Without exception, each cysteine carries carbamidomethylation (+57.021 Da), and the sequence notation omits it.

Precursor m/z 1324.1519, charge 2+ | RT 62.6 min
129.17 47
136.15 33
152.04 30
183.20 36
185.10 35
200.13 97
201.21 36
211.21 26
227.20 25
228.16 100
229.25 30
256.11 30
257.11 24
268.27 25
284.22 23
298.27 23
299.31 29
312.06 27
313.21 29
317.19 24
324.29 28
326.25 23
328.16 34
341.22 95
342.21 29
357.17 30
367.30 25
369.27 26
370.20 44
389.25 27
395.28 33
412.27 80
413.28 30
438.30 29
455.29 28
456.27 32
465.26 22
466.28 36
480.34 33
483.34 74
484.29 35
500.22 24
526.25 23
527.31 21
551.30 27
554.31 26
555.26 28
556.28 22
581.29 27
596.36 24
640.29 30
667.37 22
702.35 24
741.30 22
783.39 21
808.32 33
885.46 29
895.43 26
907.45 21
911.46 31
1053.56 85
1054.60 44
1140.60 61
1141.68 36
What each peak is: 317.19 (y3 +AVK); 480.34 (y4 +Y); 581.29 (y5 +T); 741.30 (y6 +C); 885.46 (y8 +GS); 1053.56 (y10 +PA); 1140.60 (y11 +S); 228.16 (b2 +NL); 341.22 (b3 +I); 412.27 (b4 +A); 483.34 (b5 +A); 596.36 (b6 +L); 129.17 (y1-H2O); 299.31 (y3-H2O); 211.21 (b2-NH3); 324.29 (b3-NH3); 395.28 (b4-NH3); 465.26 (b5-H2O); 466.28 (b5-NH3); 200.13 (a2); 313.21 (a3); 455.29 (a5); 136.15 (imm(Y)); 413.28 (b4 M+1); 1054.60 (y10 M+1); 1141.68 (y11 M+1)
Best match: NLIAALEDNDDPIISPAGSCTYAVK, very high, 99%
Modifications: only the fixed ones
Chemical formula: C114H183N29O41S
Mass error: +1.7 ppm
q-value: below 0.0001
Order taken from the database: N1-L2, E7-I14, P16-A17, G18-S19, A23-K25

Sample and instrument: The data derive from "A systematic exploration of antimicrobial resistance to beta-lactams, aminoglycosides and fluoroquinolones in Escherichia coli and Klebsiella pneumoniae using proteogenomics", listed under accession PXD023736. The sample is from Escherichia coli. The sample: material: cell pellet; medium: Mueller-Hinton II broth; time: overnight culture. Proteins were digested with trypsin. Peptides were fragmented with HCD and the spectra were recorded on Orbitrap Fusion Lumos. MS2 resolution: low (0.5 m/z tolerance).